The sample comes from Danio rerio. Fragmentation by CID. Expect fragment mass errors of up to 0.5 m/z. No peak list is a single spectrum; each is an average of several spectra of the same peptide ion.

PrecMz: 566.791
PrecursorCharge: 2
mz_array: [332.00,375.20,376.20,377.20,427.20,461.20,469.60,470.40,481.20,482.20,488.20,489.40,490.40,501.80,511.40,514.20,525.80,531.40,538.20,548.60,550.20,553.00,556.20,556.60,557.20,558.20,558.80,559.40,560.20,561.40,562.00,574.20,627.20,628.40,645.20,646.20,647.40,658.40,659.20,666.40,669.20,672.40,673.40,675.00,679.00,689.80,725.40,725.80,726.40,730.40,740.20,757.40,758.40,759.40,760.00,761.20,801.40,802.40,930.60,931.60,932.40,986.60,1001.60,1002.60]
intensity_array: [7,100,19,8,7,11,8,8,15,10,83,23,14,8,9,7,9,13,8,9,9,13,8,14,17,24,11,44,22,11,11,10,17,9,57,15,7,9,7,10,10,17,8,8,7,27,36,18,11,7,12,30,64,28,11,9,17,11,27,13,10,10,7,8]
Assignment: MAEELALPMK
Match confidence: confident, 99%
Order not shown by the fragments: P8-M9
Peak labels: y3 +PMK (375.20) | y4 +L (488.20) | y5 +A (559.40) | y6 +L (672.40) | y7 +E (801.40) | y8 +E (930.60) | y9 +A (1001.60) | b3 +MAE (332.00) | b4 +E (461.20) | b5 +L (574.20) | b6 +A (645.20) | b7 +L (758.40) | b9 +PM (986.60) | b5-H2O (556.20) | b6-H2O (627.20) | a7 (730.40) | y3 13C (376.20) | y4 13C (489.40) | b6 13C (646.20) | y6 13C (673.40) | b7 13C (759.40) | y7 13C (802.40) | y8 13C (931.60)